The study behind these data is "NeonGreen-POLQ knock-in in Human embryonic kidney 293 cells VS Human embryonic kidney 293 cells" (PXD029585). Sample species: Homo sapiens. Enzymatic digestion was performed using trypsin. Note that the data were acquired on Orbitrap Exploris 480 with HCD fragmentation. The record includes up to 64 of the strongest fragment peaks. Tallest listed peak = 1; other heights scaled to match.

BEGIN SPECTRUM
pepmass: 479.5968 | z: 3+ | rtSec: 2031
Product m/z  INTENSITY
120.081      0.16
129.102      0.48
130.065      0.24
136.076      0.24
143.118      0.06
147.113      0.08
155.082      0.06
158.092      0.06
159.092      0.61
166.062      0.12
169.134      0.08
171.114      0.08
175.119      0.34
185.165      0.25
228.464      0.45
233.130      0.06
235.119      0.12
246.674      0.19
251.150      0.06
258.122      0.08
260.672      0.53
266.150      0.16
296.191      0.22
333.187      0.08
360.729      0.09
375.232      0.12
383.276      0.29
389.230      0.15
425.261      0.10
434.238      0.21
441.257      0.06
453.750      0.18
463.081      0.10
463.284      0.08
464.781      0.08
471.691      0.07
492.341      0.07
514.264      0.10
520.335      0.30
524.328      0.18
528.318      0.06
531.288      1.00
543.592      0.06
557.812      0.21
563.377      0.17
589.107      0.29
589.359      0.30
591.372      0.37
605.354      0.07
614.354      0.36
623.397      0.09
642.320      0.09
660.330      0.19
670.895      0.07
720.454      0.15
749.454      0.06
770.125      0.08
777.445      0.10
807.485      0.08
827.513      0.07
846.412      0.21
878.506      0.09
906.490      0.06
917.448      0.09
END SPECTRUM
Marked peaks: 175.119 -> y1, 333.187 -> y3, 434.238 -> y4, 531.288 -> y5, 266.150 -> y5++, 660.330 -> y6, 846.412 -> y7, 917.448 -> y8, 383.276 -> b3, 520.335 -> b4, 260.672 -> b4++, 591.372 -> b5, 296.191 -> b5++, 777.445 -> b6, 389.230 -> b6++, 906.490 -> b7, 453.750 -> b7++, 158.092 -> y1-NH3, 514.264 -> y5-NH3, 642.320 -> y6-H2O, 492.341 -> a4, 563.377 -> a5, 749.454 -> a6, 251.150 -> int(LH), 258.122 -> int(AW), 159.092 -> immonium W
Peptide call: RLLHAWEPTGTR - 0.99
Modifications: none
Formula: C64H101N21O17
Monoisotopic mass: 1435.7684 Da
Bond coverage: 8 of 11
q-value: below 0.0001
Protein: Tubulin epsilon and delta complex protein 2 (TEDC2, Q7L2K0)
Position in protein: 37-48
Organism: Homo sapiens